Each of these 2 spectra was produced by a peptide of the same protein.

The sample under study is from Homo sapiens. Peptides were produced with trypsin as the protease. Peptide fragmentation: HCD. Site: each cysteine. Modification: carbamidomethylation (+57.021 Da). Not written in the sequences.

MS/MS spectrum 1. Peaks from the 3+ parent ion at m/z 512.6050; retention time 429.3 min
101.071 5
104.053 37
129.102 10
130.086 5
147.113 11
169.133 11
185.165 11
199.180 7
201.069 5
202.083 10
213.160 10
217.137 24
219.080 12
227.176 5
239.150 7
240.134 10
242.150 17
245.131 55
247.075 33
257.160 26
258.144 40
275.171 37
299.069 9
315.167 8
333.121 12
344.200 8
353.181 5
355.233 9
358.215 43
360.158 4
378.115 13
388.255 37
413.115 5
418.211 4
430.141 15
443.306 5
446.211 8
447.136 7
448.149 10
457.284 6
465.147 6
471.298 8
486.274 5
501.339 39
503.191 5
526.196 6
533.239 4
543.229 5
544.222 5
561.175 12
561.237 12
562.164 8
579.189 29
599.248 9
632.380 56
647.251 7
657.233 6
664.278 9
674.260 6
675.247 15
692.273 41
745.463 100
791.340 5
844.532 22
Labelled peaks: y1 +K = 147.113, y2 +Q = 275.171, y3 +I = 388.255, y4 +L = 501.339, y5 +M = 632.380, y6 +L = 745.463, y7 +V = 844.532, b2 +MD = 247.075, b3 +M = 378.115, b4 +S = 465.147, b5 +N = 579.189, b6 +I = 692.273, b7 +V = 791.340, y1-18 = 129.102, y1-17 = 130.086, y2-18 = 257.160, y2-17 = 258.144, b4-18 = 447.136, b5-18 = 561.175, b5-17 = 562.164, b6-18 = 674.260, b6-17 = 675.247, a2 = 219.080, a6 = 664.278, internal-IV-28 = 185.165, internal-LI-28 = 199.180, internal-SN = 202.083, internal-IV = 213.160, internal-LM-28 = 217.137, internal-LI = 227.176, internal-IQ = 242.150, internal-LM = 245.131, internal-SNI = 315.167, internal-MSN = 333.121, internal-VLM = 344.200, internal-LIQ = 355.233, internal-LML = 358.215, internal-DMSN = 448.149, internal-IVLM = 457.284, internal-LMLI = 471.298, internal-MLIQ = 486.274, immonium Q = 101.071, immonium M = 104.053
Hits:
- MDMSNIVLMLIQK 99%

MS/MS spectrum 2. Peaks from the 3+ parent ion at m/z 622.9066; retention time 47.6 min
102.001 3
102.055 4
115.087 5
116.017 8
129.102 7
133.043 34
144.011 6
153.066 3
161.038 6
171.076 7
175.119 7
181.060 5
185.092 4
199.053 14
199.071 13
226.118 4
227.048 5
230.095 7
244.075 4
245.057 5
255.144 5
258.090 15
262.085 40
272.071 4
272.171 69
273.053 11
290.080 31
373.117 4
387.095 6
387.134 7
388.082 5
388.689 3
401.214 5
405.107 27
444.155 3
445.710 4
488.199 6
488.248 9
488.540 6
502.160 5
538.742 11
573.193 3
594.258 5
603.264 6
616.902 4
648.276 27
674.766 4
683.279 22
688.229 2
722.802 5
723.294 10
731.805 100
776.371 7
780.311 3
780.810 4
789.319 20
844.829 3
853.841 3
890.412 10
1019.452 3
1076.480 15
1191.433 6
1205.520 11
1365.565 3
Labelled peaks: y1 +R = 175.119, y2 +P = 272.171, y3 +E = 401.214, y4 +S = 488.248, y5 +C = 648.276, y6 +K = 776.371, y6^2 = 388.689, y7 +N = 890.412, y7^2 = 445.710, y8 +E = 1019.452, y9 +G = 1076.480, y9^2 = 538.742, y10 +E = 1205.520, y10^2 = 603.264, y11^2 +C = 683.279, y12^2 +P = 731.805, y13^2 +D = 789.319, y14^2 +E = 853.841, b2 +CE = 290.080, b3 +D = 405.107, b4 +P = 502.160, y2-17 = 255.144, y10-18^2 = 594.258, y11-17^2 = 674.766, y12-18^2 = 722.802, y12-17^2 = 723.294, y13-18^2 = 780.311, y13-17^2 = 780.810, y14-18^2 = 844.829, b2-18 = 272.071, b3-18 = 387.095, a1 = 133.043, a2 = 262.085, precursor-18^3 = 616.902, internal-PC-28 = 230.095, internal-PC = 258.090, internal-DPC = 373.117, internal-PCE = 387.134, internal-PCEG = 444.155, internal-PCEGE = 573.193, immonium E = 102.055
Hits:
- CEDPCEGENKCSEPR 99%

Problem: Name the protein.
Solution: A-kinase anchor protein 4 (AKAP4, Q5JQC9).

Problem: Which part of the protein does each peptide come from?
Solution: MDMSNIVLMLIQK (624-636), CEDPCEGENKCSEPR (645-659).

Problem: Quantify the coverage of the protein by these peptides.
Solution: Covered residues: 28/854 (3%).